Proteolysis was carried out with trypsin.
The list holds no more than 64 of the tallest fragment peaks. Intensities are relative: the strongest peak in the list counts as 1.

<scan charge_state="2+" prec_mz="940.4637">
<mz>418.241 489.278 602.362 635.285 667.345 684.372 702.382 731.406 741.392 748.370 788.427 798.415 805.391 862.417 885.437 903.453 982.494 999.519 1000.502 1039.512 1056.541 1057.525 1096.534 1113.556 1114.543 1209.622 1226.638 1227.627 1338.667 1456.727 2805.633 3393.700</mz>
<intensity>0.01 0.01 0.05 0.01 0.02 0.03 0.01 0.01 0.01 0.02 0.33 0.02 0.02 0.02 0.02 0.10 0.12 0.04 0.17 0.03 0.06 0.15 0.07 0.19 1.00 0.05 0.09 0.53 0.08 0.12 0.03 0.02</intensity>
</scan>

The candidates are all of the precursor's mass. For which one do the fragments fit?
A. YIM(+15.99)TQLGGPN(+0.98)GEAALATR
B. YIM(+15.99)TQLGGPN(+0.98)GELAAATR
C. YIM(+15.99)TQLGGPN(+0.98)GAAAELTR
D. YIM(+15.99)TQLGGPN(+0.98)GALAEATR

B

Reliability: 99%
Annotated peaks: 1114.54 [y12] | 1227.63 [y13] | 788.43 [y8] | 1000.50 [y10] | 1057.53 [y11] | 982.49 [y10-H2O] | 1456.73 [y15] | 903.45 [y9] | 1338.67 [y14-NH3] | 1096.53 [y12-H2O] | 602.36 [y6] | 1209.62 [y13-H2O] | 1039.51 [y11-H2O] | 748.37 [b6-H2O] | 885.44 [y9-H2O] | 862.42 [b8-H2O] | 805.39 [b7-H2O] | 731.41 [y7] | 635.29 [b5-H2O] | 418.24 [y4] | 489.28 [y5] | 702.38 [b6-CH4SO]